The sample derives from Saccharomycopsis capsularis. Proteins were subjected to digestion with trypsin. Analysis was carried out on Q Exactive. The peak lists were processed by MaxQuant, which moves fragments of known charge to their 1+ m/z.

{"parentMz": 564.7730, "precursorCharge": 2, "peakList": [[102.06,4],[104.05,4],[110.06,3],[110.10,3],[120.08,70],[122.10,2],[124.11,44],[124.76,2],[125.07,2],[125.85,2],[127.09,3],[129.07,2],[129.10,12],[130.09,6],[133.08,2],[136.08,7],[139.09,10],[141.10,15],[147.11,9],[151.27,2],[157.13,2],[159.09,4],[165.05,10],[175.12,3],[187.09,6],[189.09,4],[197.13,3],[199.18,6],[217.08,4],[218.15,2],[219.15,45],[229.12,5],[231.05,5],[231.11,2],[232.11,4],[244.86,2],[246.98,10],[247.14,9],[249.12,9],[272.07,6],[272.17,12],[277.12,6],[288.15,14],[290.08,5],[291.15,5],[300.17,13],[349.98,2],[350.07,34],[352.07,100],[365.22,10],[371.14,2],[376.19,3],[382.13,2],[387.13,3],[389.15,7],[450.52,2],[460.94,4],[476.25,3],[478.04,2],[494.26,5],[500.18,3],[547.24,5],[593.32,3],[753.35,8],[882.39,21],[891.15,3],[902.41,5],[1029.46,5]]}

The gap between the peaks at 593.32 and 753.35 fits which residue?
The gap amounts to 160.03; the matching residue is cysteine (C) with carbamidomethylation at residue mass 160.03.

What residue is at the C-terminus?
K, that is, lysine.

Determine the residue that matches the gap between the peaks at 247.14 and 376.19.
Peak-to-peak difference 129.05; matches glutamate (E), residue mass 129.04.

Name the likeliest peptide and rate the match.
1. VFEC[Carbamidomethyl]VEFAK: 99%

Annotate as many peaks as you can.
120.08 -> Imm-F | 219.15 -> a2 | 882.39 -> y7 | 129.10 -> y1-H2O | 365.22 -> y3 | 147.11 -> y1 | 247.14 -> b2 | 753.35 -> y6 | 389.15 -> internal-EC[Carbamidomethyl]V | 130.09 -> y1-NH3 | 494.26 -> y4 | 1029.46 -> y8 | 102.06 -> Imm-E | 376.19 -> b3 | 476.25 -> y4-H2O | 593.32 -> y5 | 371.14 -> internal-EC[Carbamidomethyl]V-H2O | 218.15 -> y2

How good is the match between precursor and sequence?
Calculated m/z: 564.7733; error: -0.6 ppm.

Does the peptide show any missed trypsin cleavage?
Missed sites: 0.